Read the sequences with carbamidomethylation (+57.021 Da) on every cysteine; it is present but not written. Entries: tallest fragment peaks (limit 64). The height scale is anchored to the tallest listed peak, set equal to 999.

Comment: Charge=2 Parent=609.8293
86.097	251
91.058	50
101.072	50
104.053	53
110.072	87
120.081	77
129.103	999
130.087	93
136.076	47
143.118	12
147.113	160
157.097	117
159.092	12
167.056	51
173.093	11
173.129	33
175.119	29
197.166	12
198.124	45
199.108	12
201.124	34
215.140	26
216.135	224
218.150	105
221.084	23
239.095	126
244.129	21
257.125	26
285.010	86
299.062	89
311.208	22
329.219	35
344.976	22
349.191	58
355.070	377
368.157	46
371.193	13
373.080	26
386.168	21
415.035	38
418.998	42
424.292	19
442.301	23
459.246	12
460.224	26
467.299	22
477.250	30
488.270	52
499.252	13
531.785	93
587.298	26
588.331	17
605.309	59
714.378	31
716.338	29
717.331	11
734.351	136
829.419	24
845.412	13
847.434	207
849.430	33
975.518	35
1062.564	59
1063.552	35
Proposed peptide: [+43.0058]-ISKLEQQMAK (almost certain)
Monoisotopic mass: 1217.6438 Da
Share of listed intensity explained: 66%
Cleavages seen: 9 of 9
Protein: Coronin-1C (CORO1C, Q9ULV4)
Location: 462-471
Species: Homo sapiens
Ions assigned:
147.113,y1
218.150,y2
349.191,y3
477.250,y4
605.309,y5
734.351,y6
847.434,y7
488.270,y8++
1062.564,y9
531.785,y9++
157.097,b1
244.129,b2
130.087,y1-NH3
201.124,y2-NH3
460.224,y4-NH3
716.338,y6-H2O
717.331,y6-NH3
829.419,y7-H2O
467.299,b4-H2O
129.103,a1
216.135,a2
257.125,internal QQ
311.208,internal SKL-H2O
329.219,internal SKL
368.157,internal EQQ-H2O
371.193,internal LEQ
386.168,internal EQQ
499.252,internal LEQQ
86.097,imm. L/I
101.072,imm. Q
104.053,imm. M

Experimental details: Sample origin: Homo sapiens. The protease here was trypsin. These are HCD spectra.